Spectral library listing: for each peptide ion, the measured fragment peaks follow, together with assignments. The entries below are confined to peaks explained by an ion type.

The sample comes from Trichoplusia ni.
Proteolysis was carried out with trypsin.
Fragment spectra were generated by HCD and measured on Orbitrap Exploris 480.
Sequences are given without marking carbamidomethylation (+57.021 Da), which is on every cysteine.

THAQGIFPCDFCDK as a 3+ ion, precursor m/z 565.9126
> 120.082 100 (imm F)
> 941.356 41 (y_7)
> 608.318 36 (b_6)
> 471.180 33 (y_7 2+)
> 495.234 29 (b_5)
> 844.300 25 (y_6)
> 239.115 15 (b_2)
> 684.270 14 (y_5)
> 422.175 13 (y_3)
> 580.325 12 (a_6)
> 569.243 11 (y_4)
> 373.119 10 (internal-PCD)
> 230.098 9 (internal-PC-CO)
> 755.389 8 (b_7)
> 310.153 8 (b_3)
> 276.067 8 (internal-CD)
> 423.137 6 (internal-CDF)
> 795.253 6 (internal-PCDFCD)
> 590.310 6 (b_6-H2O)
> 129.103 5 (y_1-H2O)
> 520.190 5 (internal-FPCD)
> 258.093 5 (internal-PC)
> 438.214 4 (b_4)
> 544.713 4 (y_8 2+)
> 147.114 4 (y_1)
> 477.226 4 (b_5-H2O)
> 262.143 3 (y_2)
> 133.044 3 (imm C(cam))
> 467.242 2 (a_5)
> 1088.426 2 (y_8)
> 478.211 2 (b_5-NH3)
Reliability: confident

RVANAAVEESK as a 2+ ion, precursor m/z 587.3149
> 234.146 100 (y_2)
> 940.491 94 (b_9)
> 811.447 82 (b_8)
> 682.404 71 (b_7)
> 583.335 64 (b_6)
> 129.103 53 (y_1-H2O)
> 147.114 50 (y_1)
> 912.495 45 (a_9)
> 654.409 36 (a_7)
> 1027.523 28 (b_10)
> 345.179 28 (y_3-H2O)
> 783.452 24 (a_8)
> 216.136 24 (y_2-H2O)
> 130.087 23 (y_1-NH3)
> 578.808 23 (prec-NH3 2+)
> 492.233 21 (y_4)
> 999.527 20 (a_10)
> 578.314 20 (prec-H2O 2+)
> 512.297 19 (b_5)
> 363.189 16 (y_3)
> 474.223 13 (y_4-H2O)
> 292.171 12 (b_6 2+)
> 341.706 9 (b_7 2+)
> 794.420 9 (b_8-NH3)
> 555.339 9 (a_6)
> 259.094 8 (internal-EE)
> 923.464 8 (b_9-NH3)
> 229.120 7 (internal-VE)
> 591.303 7 (y_5)
> 566.309 7 (b_6-NH3)
> 406.227 6 (b_8 2+)
> 441.257 6 (b_4)
> 665.379 5 (b_7-NH3)
> 1009.511 5 (b_10-H2O)
> 484.301 5 (a_5)
> 256.653 5 (b_5 2+)
> 300.157 4 (internal-AVE)
> 918.459 4 (y_9)
> 171.114 3 (internal-VA)
> 241.084 3 (internal-EE-H2O)
> 217.120 3 (y_2-NH3)
> 328.116 3 (internal-EES-H2O)
> 1017.527 3 (y_10)
> 333.193 3 (b_7-NH3 2+)
> 358.163 3 (internal-VEE)
> 847.421 2 (y_8)
> 346.126 2 (internal-EES)
> 256.178 2 (b_2)
> 662.340 2 (y_6)
Reliability: confident

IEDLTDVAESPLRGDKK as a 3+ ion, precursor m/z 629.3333
> 215.140 100 (a_2)
> 1100.614 74 (y_10)
> 822.440 66 (y_15 2+)
> 358.163 61 (b_3)
> 243.136 57 (b_2)
> 708.384 51 (y_13 2+)
> 900.532 48 (y_8)
> 275.210 45 (y_2)
> 886.961 44 (y_16 2+)
> 1029.576 39 (y_9)
> 600.345 31 (y_11 2+)
> 813.507 29 (y_7)
> 764.925 28 (y_14 2+)
> 657.859 26 (y_12 2+)
> 147.114 24 (y_1)
> 201.125 24 (internal-DL-CO)
> 129.103 24 (y_1-H2O)
> 229.120 21 (internal-DL)
> 550.811 20 (y_10 2+)
> 445.195 18 (internal-DLTD)
> 877.956 17 (y_16-H2O 2+)
> 1199.681 17 (y_11)
> 1314.710 16 (y_12)
> 330.168 15 (a_3)
> 316.152 13 (internal-TDV)
> 245.078 13 (internal-ED)
> 217.083 12 (internal-TD)
> 813.931 12 (y_15-NH3 2+)
> 130.087 10 (y_1-NH3)
> 699.378 8 (y_13-H2O 2+)
> 450.770 8 (y_8 2+)
> 1415.755 7 (y_13)
> 187.109 6 (y_3-NH3 2+)
> 257.199 6 (y_2-H2O)
> 1082.601 6 (y_10-H2O)
Reliability: confident

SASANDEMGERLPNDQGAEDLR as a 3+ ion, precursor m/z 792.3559
> 288.204 100 (y_2)
> 159.077 68 (b_2)
> 915.935 61 (y_16 2+ 13C)
> 131.083 59 (a_2)
> 1109.506 53 (y_20 2+ 13C)
> 785.392 53 (y_14 2+)
> 850.907 51 (y_15 2+)
> 973.449 50 (y_17 2+ 13C)
> 1029.970 47 (y_18 2+)
> 788.393 38 (y_7)
> 915.432 38 (y_16 2+)
> 972.948 37 (y_17 2+)
> 228.099 31 (b_3-H2O)
> 1108.999 29 (y_20 2+)
> 1065.488 26 (y_19 2+)
> 1115.520 24 (y_10 13C)
> 246.111 22 (b_3)
> 660.336 20 (y_6)
> 692.360 19 (y_12 2+)
> 175.121 19 (y_1)
> 1114.523 18 (y_10)
> 1021.466 12 (y_18-NH3 2+)
> 299.137 11 (b_4-H2O)
> 906.922 10 (y_16-NH3 2+)
> 388.149 10 (internal-SAND)
> 230.079 10 (internal-ND)
> 771.368 9 (y_7-NH3)
> 903.419 8 (y_8)
> 557.764 7 (y_10 2+)
> 403.232 7 (y_3)
> 756.871 7 (y_13 2+)
Reliability: confident

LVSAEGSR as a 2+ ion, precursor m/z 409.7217
> 606.288 100 (y_6)
> 185.166 54 (a_2)
> 705.358 13 (y_7)
> 319.174 13 (y_3)
> 213.161 12 (b_2)
> 519.256 9 (y_5)
> 175.120 8 (y_1)
> 448.218 8 (y_4)
> 588.280 4 (y_6-H2O)
> 131.082 4 (internal-SA-CO)
> 302.148 3 (y_3-NH3)
> 158.093 3 (y_1-NH3)
> 159.078 3 (internal-SA)
> 431.191 2 (y_4-NH3)
> 687.347 1 (y_7-H2O)
> 430.207 1 (y_4-H2O)
> 245.126 1 (y_2-NH3)
> 157.110 1 (y_1-H2O)
Reliability: confident